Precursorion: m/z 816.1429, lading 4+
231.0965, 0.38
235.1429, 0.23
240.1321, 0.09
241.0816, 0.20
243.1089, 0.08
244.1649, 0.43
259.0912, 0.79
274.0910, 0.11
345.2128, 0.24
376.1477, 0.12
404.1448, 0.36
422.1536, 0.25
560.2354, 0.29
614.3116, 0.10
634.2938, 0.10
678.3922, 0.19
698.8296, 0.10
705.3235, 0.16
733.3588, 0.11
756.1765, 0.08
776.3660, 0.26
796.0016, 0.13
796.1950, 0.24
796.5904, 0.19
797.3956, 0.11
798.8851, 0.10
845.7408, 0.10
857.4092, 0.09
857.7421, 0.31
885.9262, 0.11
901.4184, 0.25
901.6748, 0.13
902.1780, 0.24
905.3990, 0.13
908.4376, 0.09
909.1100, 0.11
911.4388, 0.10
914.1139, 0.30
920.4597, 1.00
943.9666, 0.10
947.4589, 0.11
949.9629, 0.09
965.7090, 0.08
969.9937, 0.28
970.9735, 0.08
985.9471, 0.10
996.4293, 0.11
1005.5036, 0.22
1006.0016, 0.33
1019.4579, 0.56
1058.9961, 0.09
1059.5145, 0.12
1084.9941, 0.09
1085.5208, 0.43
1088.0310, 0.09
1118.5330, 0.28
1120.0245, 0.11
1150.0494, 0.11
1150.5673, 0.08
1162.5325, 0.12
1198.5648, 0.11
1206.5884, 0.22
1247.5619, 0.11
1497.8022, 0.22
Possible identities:
1. EEYVGLSANQC[Carbamidomethyl]AVPAKDRVDC[Carbamidomethyl]GYPHVTPK at M+1, 0.90
Intensity explained: 51%
Bonds covered: 12 of 28
From protein: Trefoil factor 3 (TFF3, Q07654)
Position in protein: 22-50
Organism: Homo sapiens
Measured neutral mass: 3260.542 Da (M+1 peak)
Residues the ladder does not order: G5-L6, S7-A8, N9-Q10, P14-Y23, P24-V26, P28-K29
Identified fragments: 231.0965 [a2], 241.0816 [b2-18], 243.1089 [int NQ], 244.1649 [y2], 259.0912 [b2], 345.2128 [y3], 404.1448 [b3-18], 422.1536 [b3], 560.2354 [b5-18], 678.3922 [y6], 857.4092 [y23^3], 857.7421 [y23^3+i], 914.1139 [y25^3], 920.4597 [y16^2], 969.9937 [y17^2], 1005.5036 [y18^2], 1006.0016 [y18^2+i], 1085.5208 [y19^2], 1206.5884 [y21^2]
Likely also present: ISGQEVNEAAC[Carbamidomethyl]DIAR/2 at m/z 816.88, with 614.3116 [b6], 634.2938 [y5], 776.3660 [y7], 1019.4579 [y9], 1247.5619 [y11]

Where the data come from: Sample from Homo sapiens. Conditions of this sample: material: urine; method: MStern blot, Q Exactive, 75 min gradient, DDA. Precursors were fragmented using HCD.